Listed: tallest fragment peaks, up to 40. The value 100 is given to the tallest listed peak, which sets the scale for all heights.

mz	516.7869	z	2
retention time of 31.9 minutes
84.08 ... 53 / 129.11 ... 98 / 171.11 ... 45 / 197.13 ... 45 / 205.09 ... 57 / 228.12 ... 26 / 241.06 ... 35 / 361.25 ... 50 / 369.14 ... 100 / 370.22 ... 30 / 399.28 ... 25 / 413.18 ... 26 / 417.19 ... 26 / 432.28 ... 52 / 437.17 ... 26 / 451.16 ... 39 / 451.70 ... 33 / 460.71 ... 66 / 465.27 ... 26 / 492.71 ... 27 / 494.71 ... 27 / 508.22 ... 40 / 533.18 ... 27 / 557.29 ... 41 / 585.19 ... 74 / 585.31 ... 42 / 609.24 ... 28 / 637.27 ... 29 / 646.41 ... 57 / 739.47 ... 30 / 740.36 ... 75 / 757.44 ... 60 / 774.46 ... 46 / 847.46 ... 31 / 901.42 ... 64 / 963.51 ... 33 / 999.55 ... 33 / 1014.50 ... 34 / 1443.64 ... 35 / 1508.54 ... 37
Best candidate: EEQLTAKTL
Est. probability: 0.90
PTMs: none; Elemental formula: C44H77N11O17; Precursor error: +9.1 ppm; Explained intensity: 21%; Cleavages seen: 3 of 8; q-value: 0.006; Protein: Extended synaptotagmin-1 (ESYT1, Q9BSJ8); Order taken from the database: L4-T5, A6-L9
What each peak is:
- 432.28: y4
- 646.41: y6
- 774.46: y7
- 757.44: y7-NH3
- 369.14: b3-H2O
- 84.08: immonium K-NH3

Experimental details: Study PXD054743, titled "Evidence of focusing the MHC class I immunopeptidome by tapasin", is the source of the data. Taxonomy: Homo sapiens. Experimental condition: strain: LCL 721.220; material: B-lymphoblast cell line; genotype: HLA-B*44:05 with tapasin; extract: MHC class I immunoaffinity purified peptides, acid eluted; fraction: 1. Which protease was used? None; the peptides were measured undigested. The data come from TripleTOF 5600.